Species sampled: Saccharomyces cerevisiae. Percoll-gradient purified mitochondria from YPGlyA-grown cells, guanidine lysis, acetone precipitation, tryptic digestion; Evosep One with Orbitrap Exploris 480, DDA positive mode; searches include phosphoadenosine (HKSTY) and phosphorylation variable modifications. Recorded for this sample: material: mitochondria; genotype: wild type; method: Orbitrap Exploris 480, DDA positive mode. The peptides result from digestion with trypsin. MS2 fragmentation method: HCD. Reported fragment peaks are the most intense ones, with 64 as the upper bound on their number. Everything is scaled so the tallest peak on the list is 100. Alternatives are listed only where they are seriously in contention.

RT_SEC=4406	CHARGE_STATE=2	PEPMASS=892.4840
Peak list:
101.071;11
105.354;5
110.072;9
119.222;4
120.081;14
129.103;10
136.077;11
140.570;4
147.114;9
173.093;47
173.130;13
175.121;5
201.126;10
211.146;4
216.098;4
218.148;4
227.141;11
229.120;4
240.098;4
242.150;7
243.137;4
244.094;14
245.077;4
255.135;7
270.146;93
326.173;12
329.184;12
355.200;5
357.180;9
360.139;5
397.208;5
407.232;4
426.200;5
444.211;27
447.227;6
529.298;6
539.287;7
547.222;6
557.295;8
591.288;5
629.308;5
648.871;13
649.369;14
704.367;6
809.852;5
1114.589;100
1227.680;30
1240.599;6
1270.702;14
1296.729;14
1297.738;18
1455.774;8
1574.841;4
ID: SIQDILPALEISNQSR, 99%
PTMs: none; Formula: C76H130N22O27; Precursor error: +3.3 ppm; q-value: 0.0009; Protein: Heat shock protein 60, mitochondrial (HSP60, P19882); Protein positions: 250-265; Order taken from the database: S1-I2, P7-E10, S12-S15
Matched peaks: immonium Q at 101.071; a(2) at 173.130; y(1) at 175.121; b(2) at 201.126; b(3) at 329.184; IQD internal at 357.180; b(4)-H2O at 426.200; b(4) at 444.211; a(5) at 529.298; b(5)-H2O at 539.287; b(5) at 557.295; y(5) at 591.288; y(6) at 704.367; y(10) at 1114.589; y(11) at 1227.680; y(13) at 1455.774